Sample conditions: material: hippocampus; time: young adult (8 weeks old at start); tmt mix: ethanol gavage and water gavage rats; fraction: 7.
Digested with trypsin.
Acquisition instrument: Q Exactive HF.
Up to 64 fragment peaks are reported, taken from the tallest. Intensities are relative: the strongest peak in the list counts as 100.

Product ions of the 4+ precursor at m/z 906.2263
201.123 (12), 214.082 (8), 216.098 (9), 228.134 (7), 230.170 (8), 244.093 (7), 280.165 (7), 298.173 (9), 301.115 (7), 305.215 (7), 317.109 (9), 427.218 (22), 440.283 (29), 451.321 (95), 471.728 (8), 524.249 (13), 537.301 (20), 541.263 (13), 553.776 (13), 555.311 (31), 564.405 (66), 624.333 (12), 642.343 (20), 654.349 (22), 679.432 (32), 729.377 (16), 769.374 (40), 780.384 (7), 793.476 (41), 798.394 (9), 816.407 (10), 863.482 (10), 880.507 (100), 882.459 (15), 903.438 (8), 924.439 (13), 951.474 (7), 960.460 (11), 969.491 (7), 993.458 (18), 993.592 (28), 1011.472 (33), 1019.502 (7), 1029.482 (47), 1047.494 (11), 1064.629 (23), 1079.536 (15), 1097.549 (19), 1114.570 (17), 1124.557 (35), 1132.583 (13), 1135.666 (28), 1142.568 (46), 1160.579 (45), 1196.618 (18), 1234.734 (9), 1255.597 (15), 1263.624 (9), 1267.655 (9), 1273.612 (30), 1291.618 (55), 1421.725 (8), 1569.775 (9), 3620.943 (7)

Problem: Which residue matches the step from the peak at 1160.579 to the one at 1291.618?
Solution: It works out to 131.039, which fits methionine (M) (residue mass 131.040).

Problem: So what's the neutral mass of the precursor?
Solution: Result 3620.876 Da; calc: (m/z − 1.00728) × 4.

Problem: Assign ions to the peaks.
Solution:
451.321  y1+ +K(+304.21)
564.405  y2+ +L
679.432  y3+ +D
793.476  y4+ +N
880.507  y5+ +S
993.592  y6+ +I
1064.629  y7+ +A
1135.666  y8+ +A
1234.734  y9+ +V
555.311  b2+ +(+304.21)-SY
642.343  b3+ +S
729.377  b4+ +S
816.407  b5+ +S
903.438  b6+ +S
960.460  b7+ +G
1047.494  b8+ +S
1160.579  b9+ +L
1291.618  b10+ +M
863.482  y5-NH3+
537.301  b2-H2O+
624.333  b3-H2O+
798.394  b5-H2O+
1029.482  b8-H2O+
1142.568  b9-H2O+
1273.612  b10-H2O+
1019.502  a8+
1132.583  a9+
1263.624  a10+
201.123  int. SL
216.098  int. SQ
228.134  int. NL
244.093  int. EN
317.109  int. SND
427.218  int. PSLE
541.263  int. PSLEN
654.349  int. PSLENL
305.215  whole tag

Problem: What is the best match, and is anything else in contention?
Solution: (+304.21)-SYSSSSGSLMPSLENLDLSQVAAISNDLK(+304.21)
P(correct): 0.99
Close rivals: n/a

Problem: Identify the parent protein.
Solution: Neurofilament light polypeptide (Nefl, P19527), residues 56 to 84.

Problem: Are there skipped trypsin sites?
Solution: None.